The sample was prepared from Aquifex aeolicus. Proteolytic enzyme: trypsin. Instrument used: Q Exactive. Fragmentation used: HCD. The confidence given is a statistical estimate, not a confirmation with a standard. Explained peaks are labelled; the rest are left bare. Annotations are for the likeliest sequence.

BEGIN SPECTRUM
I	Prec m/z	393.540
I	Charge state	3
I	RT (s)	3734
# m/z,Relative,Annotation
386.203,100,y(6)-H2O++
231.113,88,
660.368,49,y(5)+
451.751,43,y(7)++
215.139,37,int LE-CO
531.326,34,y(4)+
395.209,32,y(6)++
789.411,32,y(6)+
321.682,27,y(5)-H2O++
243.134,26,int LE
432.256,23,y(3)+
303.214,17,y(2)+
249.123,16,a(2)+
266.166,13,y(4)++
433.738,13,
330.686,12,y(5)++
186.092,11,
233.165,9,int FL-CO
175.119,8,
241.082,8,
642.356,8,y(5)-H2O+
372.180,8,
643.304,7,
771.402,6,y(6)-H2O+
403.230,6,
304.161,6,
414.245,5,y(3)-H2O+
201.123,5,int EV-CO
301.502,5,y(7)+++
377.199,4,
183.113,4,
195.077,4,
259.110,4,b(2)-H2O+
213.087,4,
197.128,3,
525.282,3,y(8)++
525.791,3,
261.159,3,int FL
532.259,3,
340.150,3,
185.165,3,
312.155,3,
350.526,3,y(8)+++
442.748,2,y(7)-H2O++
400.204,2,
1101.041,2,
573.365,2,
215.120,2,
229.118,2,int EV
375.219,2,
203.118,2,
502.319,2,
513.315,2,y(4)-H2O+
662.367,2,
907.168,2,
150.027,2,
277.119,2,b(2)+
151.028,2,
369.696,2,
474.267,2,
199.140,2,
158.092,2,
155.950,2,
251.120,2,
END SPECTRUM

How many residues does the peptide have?
Length: 9 residues.

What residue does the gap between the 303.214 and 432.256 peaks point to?
Peak-to-peak difference 129.042; matches glutamate (E), residue mass 129.043.

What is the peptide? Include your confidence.
EFLEEVERK, very strong